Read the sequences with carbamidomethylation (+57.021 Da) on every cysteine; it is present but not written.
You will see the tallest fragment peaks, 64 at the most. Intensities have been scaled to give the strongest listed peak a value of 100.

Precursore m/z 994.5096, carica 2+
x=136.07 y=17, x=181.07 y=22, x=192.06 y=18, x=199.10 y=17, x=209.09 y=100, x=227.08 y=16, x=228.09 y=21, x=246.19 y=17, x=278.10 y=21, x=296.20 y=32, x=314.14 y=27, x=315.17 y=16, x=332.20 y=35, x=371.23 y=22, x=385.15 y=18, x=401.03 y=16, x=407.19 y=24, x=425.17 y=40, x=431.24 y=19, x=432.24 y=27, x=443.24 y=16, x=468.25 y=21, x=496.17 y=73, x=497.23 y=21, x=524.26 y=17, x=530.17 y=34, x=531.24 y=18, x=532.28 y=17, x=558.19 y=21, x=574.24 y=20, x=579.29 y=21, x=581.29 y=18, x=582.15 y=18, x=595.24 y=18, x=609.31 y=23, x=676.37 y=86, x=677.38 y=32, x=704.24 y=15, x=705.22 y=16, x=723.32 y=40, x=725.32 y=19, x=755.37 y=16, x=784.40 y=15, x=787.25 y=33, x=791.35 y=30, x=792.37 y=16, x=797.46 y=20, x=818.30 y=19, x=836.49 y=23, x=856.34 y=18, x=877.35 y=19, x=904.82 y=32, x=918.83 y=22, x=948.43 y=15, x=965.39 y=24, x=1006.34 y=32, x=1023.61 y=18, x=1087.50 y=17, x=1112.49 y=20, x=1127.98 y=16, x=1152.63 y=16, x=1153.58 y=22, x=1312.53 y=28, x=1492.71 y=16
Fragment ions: 246.19 y(2)+ +VK, 432.24 y(4)+ +SV, 579.29 y(5)+ +F, 676.37 y(6)+ +P, 1023.61 y(9)+ +FAE, 1152.63 y(10)+ +E, 1492.71 y(13)+ +INL, 209.09 b(2)+ +AH, 296.20 b(3)+ +S, 425.17 b(4)+ +E, 496.17 b(5)+ +A, 609.31 b(6)+ +I, 723.32 b(7)+ +N, 836.49 b(8)+ +L, 965.39 b(9)+ +E, 1112.49 b(10)+ +F, 1312.53 b(12)+ +AE, 228.09 y(2)-H2O+, 192.06 b(2)-NH3+, 278.10 b(3)-H2O+, 407.19 b(4)-H2O+, 818.30 b(8)-H2O+, 948.43 b(9)-NH3+, 181.07 a(2)+, 468.25 a(5)+, 581.29 a(6)+, 497.23 b(5)+ 13C, 677.38 y(6)+ 13C
Possible peptides: {"AHSEAINLEFAEPFSVVK": "99%"}
Mods: none
Mass error: -0.2 ppm
Cleavages seen: 13 of 17
Source protein: Aspartate-semialdehyde dehydrogenase (asd, Q118P3)
Species: Trichodesmium erythraeum
Neutral mass: 1987.005 Da

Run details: Source species: Trichodesmium erythraeum IMS101. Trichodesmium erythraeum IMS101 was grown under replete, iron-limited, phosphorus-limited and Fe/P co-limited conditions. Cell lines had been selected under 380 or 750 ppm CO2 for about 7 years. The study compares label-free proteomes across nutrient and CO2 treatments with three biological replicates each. Sample details: strain: IMS101. Proteolysis was carried out with trypsin. The instrument was Orbitrap Fusion. MS2 resolution: low (0.5 m/z tolerance).